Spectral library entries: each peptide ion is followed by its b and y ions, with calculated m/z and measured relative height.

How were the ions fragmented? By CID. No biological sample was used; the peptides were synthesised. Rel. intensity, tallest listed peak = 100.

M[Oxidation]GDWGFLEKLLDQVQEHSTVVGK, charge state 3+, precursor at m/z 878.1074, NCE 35
	(840.968, 100.00) = y15^2+
	(1157.115, 26.32) = y20^2+
	(1064.076, 18.42) = y19^2+
	(597.287, 13.16) = b10^2+
	(606.323, 11.84) = y11^2+
	(1065.502, 10.53) = b18^2+
	(727.410, 9.21) = y7
	(1421.677, 9.21) = b12
	(823.344, 7.89) = b7
	(984.511, 7.89) = y9
	(1165.560, 7.89) = b20^2+
	(1214.629, 7.89) = y21^2+
	(590.351, 6.58) = y6
	(775.371, 6.58) = b13^2+
	(776.920, 6.58) = y14^2+
	(824.906, 6.58) = b14^2+
	(953.456, 6.58) = b16^2+
	(1035.565, 6.58) = y18^2+
	(1211.638, 6.58) = y11
	(1243.605, 6.58) = b22^2+
	(711.342, 5.26) = b12^2+
	(1083.579, 5.26) = y10
	(320.091, 3.95) = b3
	(506.170, 3.95) = b4
	(710.260, 3.95) = b6
	(905.489, 3.95) = y16^2+
	(952.387, 3.95) = b8
	(1193.566, 3.95) = b10
	(303.203, 2.63) = y3
	(503.319, 2.63) = y5
	(663.836, 2.63) = y12^2+
	(720.378, 2.63) = y13^2+
	(962.031, 2.63) = y17^2+
	(1080.482, 2.63) = b9
	(1243.140, 2.63) = y22^2+
	(1326.665, 2.63) = y12
	(428.730, 1.32) = y8^2+
	(492.759, 1.32) = y9^2+
	(542.293, 1.32) = y10^2+
	(653.829, 1.32) = b11^2+
	(888.935, 1.32) = b15^2+

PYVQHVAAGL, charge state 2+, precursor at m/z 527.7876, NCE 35
	(433.730, 100.00) = b8^2+
	(795.415, 90.53) = b7
	(724.378, 67.58) = b6
	(794.452, 66.21) = y8
	(397.730, 54.05) = y8^2+
	(462.240, 51.37) = b9^2+
	(866.452, 33.79) = b8
	(625.309, 32.42) = b5
	(261.123, 31.08) = b2
	(362.692, 28.37) = b6^2+
	(488.250, 28.37) = b4
	(331.198, 27.03) = y4
	(567.325, 27.03) = y6
	(189.123, 18.92) = y2
	(430.266, 18.92) = y5
	(260.160, 17.57) = y3
	(695.383, 16.21) = y7
	(923.473, 14.87) = b9
	(360.192, 13.51) = b3
	(957.515, 12.16) = y9
	(313.158, 9.46) = b5^2+
	(479.261, 9.46) = y9^2+
	(348.195, 8.11) = y7^2+
	(284.166, 2.70) = y6^2+

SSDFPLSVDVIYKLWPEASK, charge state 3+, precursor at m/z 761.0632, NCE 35
	(923.011, 100.00) = y16^2+
	(924.483, 37.01) = b16^2+
	(1054.059, 24.00) = y18^2+
	(996.546, 13.00) = y17^2+
	(290.098, 6.00) = b3
	(437.167, 6.00) = b4
	(874.485, 5.00) = y15^2+
	(817.943, 4.00) = y14^2+
	(531.277, 2.00) = y5
	(717.357, 2.00) = y6
	(774.427, 2.00) = y13^2+
	(875.956, 2.00) = b15^2+
	(958.536, 1.00) = y8

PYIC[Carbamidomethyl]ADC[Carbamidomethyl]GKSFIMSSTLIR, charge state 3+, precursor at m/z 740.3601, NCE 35
	(979.978, 100.00) = y17^2+
	(923.436, 59.28) = y16^2+
	(676.399, 55.57) = y6
	(807.439, 53.71) = y7
	(920.523, 27.78) = y8
	(720.302, 25.93) = b6
	(641.863, 20.37) = y11^2+
	(670.374, 18.52) = y12^2+
	(1061.510, 18.52) = y18^2+
	(750.389, 16.66) = y13^2+
	(502.335, 14.82) = y4
	(589.367, 14.82) = y5
	(843.421, 14.82) = y15^2+
	(706.820, 12.96) = b12^2+
	(772.341, 12.96) = b13^2+
	(966.439, 12.96) = b17^2+
	(261.123, 11.11) = b2
	(650.278, 11.11) = b11^2+
	(880.333, 11.11) = b7
	(1067.592, 11.11) = y9
	(1154.624, 11.11) = y10
	(937.354, 9.26) = b8
	(374.207, 7.41) = b3
	(401.287, 7.41) = y3
	(460.765, 7.41) = y8^2+
	(576.744, 7.41) = b10^2+
	(605.275, 7.41) = b5
	(533.228, 5.55) = b9^2+
	(534.238, 5.55) = b4
	(577.816, 5.55) = y10^2+
	(859.373, 5.55) = b15^2+
	(1065.449, 5.55) = b9
	(288.203, 3.70) = y2
	(1152.481, 3.70) = b10
	(1299.550, 3.70) = b11
	(1412.634, 3.70) = b12
	(251.671, 1.85) = y4^2+

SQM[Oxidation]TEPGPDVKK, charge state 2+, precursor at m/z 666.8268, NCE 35
	(740.430, 100.00) = y7
	(559.282, 26.00) = y10^2+
	(593.224, 17.00) = b5
	(970.520, 16.00) = y9
	(1117.556, 12.00) = y10
	(374.276, 11.00) = y3
	(869.473, 7.00) = y8
	(959.378, 7.00) = b9
	(1058.446, 7.00) = b10
	(216.098, 5.00) = b2
	(363.133, 4.00) = b3
	(275.208, 3.00) = y2
	(464.181, 3.00) = b4
	(586.356, 3.00) = y5
	(643.377, 3.00) = y6
	(1186.541, 3.00) = b11
	(623.311, 1.00) = y11^2+
	(747.298, 1.00) = b7

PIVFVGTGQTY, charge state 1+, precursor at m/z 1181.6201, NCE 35
	(1000.546, 100.00) = b10
	(899.499, 62.01) = b9
	(872.415, 50.98) = y8
	(556.349, 50.00) = b5
	(626.278, 33.01) = y6
	(725.346, 33.01) = y7
	(714.419, 22.00) = b7
	(613.371, 20.00) = b6
	(457.281, 18.01) = b4
	(971.483, 11.00) = y9
	(771.440, 10.00) = b8
	(569.257, 5.00) = y5
	(411.187, 3.00) = y3
	(468.209, 2.00) = y4

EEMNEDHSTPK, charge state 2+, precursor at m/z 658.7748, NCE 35
	(529.732, 100.00) = y9^2+
	(1073.384, 60.79) = b9
	(927.417, 49.02) = y8
	(244.166, 47.07) = y2
	(684.331, 45.09) = y6
	(569.304, 43.14) = y5
	(1058.457, 35.30) = y9
	(813.374, 29.42) = y7
	(885.304, 25.49) = b7
	(972.336, 25.49) = b8
	(594.253, 23.54) = y10^2+
	(345.213, 19.60) = y3
	(432.245, 19.60) = y4
	(585.722, 19.60) = b10^2+
	(464.212, 17.65) = y8^2+
	(633.218, 17.65) = b5
	(259.092, 13.72) = b2
	(748.245, 13.72) = b6
	(390.133, 3.92) = b3
	(1170.437, 3.92) = b10
	(486.672, 1.96) = b8^2+
	(504.176, 1.96) = b4

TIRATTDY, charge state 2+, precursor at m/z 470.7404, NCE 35
	(759.400, 100.00) = b7
	(726.342, 54.00) = y6
	(182.081, 52.00) = y1
	(380.203, 39.99) = b7^2+
	(644.373, 35.01) = b6
	(371.240, 27.00) = b3
	(543.325, 26.00) = b5
	(297.108, 25.00) = y2
	(215.139, 16.00) = b2
	(398.156, 14.00) = y3
	(570.241, 12.00) = y5
	(442.277, 8.00) = b4
	(499.203, 3.00) = y4
	(363.674, 2.00) = y6^2+
	(420.217, 1.00) = y7^2+

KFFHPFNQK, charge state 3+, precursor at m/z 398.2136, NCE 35
	(317.171, 100.00) = y5^2+
	(385.701, 37.99) = y6^2+
	(532.769, 37.01) = y8^2+
	(560.298, 24.00) = b4
	(389.214, 17.00) = y3
	(633.336, 15.00) = y5
	(459.235, 10.00) = y7^2+
	(523.764, 8.00) = b8^2+
	(536.283, 6.00) = y4
	(280.653, 4.00) = b4^2+
	(147.113, 2.00) = y1